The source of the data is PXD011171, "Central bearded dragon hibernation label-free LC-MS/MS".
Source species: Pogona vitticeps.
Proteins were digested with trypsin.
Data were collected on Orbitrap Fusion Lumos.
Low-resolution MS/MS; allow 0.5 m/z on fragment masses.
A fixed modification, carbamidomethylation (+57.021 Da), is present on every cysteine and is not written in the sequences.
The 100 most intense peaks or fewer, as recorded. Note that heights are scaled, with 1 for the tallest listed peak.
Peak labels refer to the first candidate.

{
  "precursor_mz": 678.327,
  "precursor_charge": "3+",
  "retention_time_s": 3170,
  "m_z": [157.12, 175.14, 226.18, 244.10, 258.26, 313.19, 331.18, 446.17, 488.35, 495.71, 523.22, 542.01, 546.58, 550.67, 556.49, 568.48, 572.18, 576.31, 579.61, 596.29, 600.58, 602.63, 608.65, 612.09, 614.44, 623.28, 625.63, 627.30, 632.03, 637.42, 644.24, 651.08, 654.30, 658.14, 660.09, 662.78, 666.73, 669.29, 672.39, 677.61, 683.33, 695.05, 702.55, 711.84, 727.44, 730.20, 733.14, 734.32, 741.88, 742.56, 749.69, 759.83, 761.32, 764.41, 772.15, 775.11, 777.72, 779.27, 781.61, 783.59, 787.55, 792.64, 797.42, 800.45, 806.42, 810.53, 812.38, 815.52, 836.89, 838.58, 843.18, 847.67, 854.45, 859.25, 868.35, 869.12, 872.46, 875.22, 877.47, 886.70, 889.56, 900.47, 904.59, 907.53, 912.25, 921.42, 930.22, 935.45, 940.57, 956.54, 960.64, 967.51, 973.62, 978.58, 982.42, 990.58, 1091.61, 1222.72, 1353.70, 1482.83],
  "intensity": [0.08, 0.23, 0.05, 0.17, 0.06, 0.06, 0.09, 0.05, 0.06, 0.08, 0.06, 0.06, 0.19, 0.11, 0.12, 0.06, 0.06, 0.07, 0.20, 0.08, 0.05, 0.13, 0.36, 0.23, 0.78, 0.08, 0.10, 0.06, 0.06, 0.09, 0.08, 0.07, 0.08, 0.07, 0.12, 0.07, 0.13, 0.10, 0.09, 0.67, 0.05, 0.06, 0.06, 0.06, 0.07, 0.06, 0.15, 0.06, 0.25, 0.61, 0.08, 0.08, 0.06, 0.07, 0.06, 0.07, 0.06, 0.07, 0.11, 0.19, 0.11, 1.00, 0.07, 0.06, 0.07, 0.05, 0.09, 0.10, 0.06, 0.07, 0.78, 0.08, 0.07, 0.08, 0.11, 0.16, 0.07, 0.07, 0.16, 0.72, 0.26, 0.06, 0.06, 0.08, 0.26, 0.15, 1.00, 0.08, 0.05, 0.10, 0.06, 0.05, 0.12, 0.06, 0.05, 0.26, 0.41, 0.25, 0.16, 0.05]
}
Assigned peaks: 614.44 [y6]; 742.56 [y7 +K]; 889.56 [y8 +F]; 990.58 [y9 +T]; 1091.61 [y10 +T]; 546.58 [y10++]; 1222.72 [y11 +M]; 612.09 [y11++]; 1353.70 [y12 +M]; 1482.83 [y13 +E]; 741.88 [y13++]; 792.64 [y14++ +T]; 843.18 [y15++ +T]; 886.70 [y16++ +S]; 596.29 [y6-H2O]; 733.14 [y13-H2O++]; 783.59 [y14-H2O++]; 877.47 [y16-H2O++]; 244.10 [b3-H2O]; 637.42 [b12-H2O++]; 175.14 [y1 or b2]; 331.18 [b4-H2O or y9+++]; 930.22 [y17++ or b18++]; 973.62 [y18++ or y9-NH3]; 672.39 [parent-H2O+++]
Likeliest peptide: SSSSTTEMMTTFKPALSAR 99%
Modified residues: none
Cleavages seen: 11 of 18
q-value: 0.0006
From protein: SLIT-ROBO Rho GTPase-activating protein 3 (SRGAP3, A0A6J0TFF0)
Protein positions: 1030-1048